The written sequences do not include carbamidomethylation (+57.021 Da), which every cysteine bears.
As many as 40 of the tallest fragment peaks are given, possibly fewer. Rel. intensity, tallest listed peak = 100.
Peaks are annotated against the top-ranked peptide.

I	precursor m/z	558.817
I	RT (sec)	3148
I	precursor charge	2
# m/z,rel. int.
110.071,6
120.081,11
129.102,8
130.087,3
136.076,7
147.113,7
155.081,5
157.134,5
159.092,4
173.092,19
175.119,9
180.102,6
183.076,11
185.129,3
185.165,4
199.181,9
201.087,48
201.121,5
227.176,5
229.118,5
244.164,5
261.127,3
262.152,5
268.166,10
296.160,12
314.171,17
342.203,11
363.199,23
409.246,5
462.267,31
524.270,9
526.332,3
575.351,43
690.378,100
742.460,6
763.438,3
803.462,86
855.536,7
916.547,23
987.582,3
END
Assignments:
175.12: y1
262.15: y2
363.20: y3
462.27: y4
575.35: y5
690.38: y6
803.46: y7
916.55: y8
987.58: y9
201.09: b2
314.17: b3
183.08: b2-18
296.16: b3-18
409.25: b4-18
524.27: b5-18
173.09: a2
157.13: int AI-28
185.13: int AI
199.18: int IL-28
201.12: int VT
227.18: int IL
229.12: int LD
342.20: int ILD
What it could be: {"EAILDLVTSR": 0.99}
Order not shown by the fragments: none

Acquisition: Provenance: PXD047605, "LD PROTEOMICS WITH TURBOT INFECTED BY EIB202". Organism of origin: Scophthalmus maximus. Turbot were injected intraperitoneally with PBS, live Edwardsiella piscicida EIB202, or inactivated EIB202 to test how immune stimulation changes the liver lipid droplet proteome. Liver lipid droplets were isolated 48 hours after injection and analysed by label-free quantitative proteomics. Conditions of this sample: material: liver lipid droplets; time: 48 hours post-injection; treatment: PBS injection (control). Protein cleavage by trypsin. Peptides were fragmented with HCD and the spectra were recorded on Q Exactive HF.